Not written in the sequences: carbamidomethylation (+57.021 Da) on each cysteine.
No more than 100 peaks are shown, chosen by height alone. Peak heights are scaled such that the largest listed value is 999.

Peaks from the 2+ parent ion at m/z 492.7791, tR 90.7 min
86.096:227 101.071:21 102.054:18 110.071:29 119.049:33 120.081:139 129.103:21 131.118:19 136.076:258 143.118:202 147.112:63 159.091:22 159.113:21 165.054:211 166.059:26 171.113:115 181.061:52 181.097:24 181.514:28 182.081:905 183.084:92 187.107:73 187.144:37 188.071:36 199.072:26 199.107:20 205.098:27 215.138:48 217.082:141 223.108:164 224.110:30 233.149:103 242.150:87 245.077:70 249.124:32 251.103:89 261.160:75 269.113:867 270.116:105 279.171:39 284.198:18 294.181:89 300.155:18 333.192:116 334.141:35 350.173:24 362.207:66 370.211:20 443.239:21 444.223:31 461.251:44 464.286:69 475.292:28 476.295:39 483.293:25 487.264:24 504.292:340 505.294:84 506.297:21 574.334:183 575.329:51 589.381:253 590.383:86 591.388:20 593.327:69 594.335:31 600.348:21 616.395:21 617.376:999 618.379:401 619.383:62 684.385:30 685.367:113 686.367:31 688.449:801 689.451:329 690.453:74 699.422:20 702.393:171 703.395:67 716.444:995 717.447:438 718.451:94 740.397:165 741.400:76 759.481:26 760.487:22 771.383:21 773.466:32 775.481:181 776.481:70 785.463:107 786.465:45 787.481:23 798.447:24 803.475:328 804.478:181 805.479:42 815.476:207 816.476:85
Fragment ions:
* 182.08 = y1 +Y
* 269.11 = y2 +S
* 504.29 = b4
* 617.38 = b5 +L
* 716.44 = b6 +V
* 803.48 = b7 +S
* 251.10 = y2-18
* 350.17 = y3-18
* 487.26 = b4-17
* 600.35 = b5-17
* 699.42 = b6-17
* 785.46 = b7-18
* 476.30 = a4
* 589.38 = a5
* 688.45 = a6
* 775.48 = a7
* 159.11 = int(VS-28)
* 187.11 = int(VS)
* 261.16 = int(FL)
* 86.10 = L/I immonium
* 120.08 = F immonium
* 136.08 = Y immonium
* 183.08 = y1 isotope
* 270.12 = y2 isotope
* 505.29 = b4 isotope
* 506.30 = b4 2nd isotope
* 590.38 = a5 isotope
* 591.39 = a5 2nd isotope
* 618.38 = b5 isotope
* 619.38 = b5 2nd isotope
* 689.45 = a6 isotope
* 690.45 = a6 2nd isotope
* 717.45 = b6 isotope
* 718.45 = b6 2nd isotope
* 776.48 = a7 isotope
* 786.47 = b7-18 isotope
* 804.48 = b7 isotope
* 805.48 = b7 2nd isotope
ID: RLSFLVSY [95%]
Monoisotopic mass: 983.5440 Da
Error: -0.4 ppm
Share of listed intensity explained: 70%
Bonds covered: 4 of 7
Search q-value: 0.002
Taxon: Homo sapiens
Specificity: one end was not made by the enzyme

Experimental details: The sample analysed here came from Homo sapiens. Conditions of this sample: strain: HEK293T; material: cells; genotype: overexpression of FLAG-tagged LARS; extract: anti-FLAG affinity purification, in-gel digest of LARS band. The digesting enzyme was trypsin. The instrument used was Orbitrap Eclipse.